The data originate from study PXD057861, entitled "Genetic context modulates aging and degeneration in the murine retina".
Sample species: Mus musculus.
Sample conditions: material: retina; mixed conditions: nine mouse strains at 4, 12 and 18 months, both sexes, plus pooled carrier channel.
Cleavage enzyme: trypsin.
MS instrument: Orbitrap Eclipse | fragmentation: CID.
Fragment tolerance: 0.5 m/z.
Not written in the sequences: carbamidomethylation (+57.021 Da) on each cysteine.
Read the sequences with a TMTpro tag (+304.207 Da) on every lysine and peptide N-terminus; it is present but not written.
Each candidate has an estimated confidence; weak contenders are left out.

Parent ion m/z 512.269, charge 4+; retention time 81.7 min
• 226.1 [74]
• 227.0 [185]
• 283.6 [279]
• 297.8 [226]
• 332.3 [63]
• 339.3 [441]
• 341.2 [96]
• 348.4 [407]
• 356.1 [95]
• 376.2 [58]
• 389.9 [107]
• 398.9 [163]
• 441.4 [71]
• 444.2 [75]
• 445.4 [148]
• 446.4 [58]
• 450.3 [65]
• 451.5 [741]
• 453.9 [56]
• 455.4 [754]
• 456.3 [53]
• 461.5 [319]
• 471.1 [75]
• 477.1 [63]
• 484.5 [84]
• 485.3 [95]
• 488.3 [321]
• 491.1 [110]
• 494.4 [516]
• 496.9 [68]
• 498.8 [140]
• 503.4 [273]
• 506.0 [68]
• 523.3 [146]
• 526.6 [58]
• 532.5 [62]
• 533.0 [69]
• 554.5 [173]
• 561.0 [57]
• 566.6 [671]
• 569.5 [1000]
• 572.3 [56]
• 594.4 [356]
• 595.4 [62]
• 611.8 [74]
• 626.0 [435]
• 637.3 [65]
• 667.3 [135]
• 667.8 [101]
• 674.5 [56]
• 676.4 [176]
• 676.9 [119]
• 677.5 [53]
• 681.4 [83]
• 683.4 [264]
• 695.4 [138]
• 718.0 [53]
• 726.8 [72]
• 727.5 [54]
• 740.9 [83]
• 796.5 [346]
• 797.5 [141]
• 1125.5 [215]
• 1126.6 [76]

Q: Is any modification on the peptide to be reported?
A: None to report.

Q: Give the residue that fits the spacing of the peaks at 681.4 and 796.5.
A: The step is 115.1; aspartate (D) has residue mass 115.0 and matches it.

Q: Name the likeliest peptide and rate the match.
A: AFASDITDPEEDK
Estimated probability: 99%

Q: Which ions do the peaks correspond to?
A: 451.5 y1, 695.4 y3, 461.5 y5²⁺, 569.5 y7²⁺, 626.0 y8²⁺, 683.4 y9²⁺, 726.8 y10²⁺, 376.2 b1, 523.3 b2, 594.4 b3, 297.8 b3²⁺, 681.4 b4, 796.5 b5, 398.9 b5²⁺, 455.4 b6²⁺, 506.0 b7²⁺, 1125.5 b8, 611.8 b9²⁺, 676.4 b10²⁺, 740.9 b11²⁺, 674.5 y9-H2O²⁺, 718.0 y10-H2O²⁺, 496.9 b7-H2O²⁺, 554.5 b8-H2O²⁺, 348.4 a1 or y3²⁺, 566.6 y2 or a3, 595.4 b3 iso1, 797.5 b5 iso1, 1126.6 b8 iso1

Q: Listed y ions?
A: y1, y3, y5, y7, y8, y9 and y10.

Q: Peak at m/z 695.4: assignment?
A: m/z 695.4 = y3; the last 3 residues (EDK), charge 1+.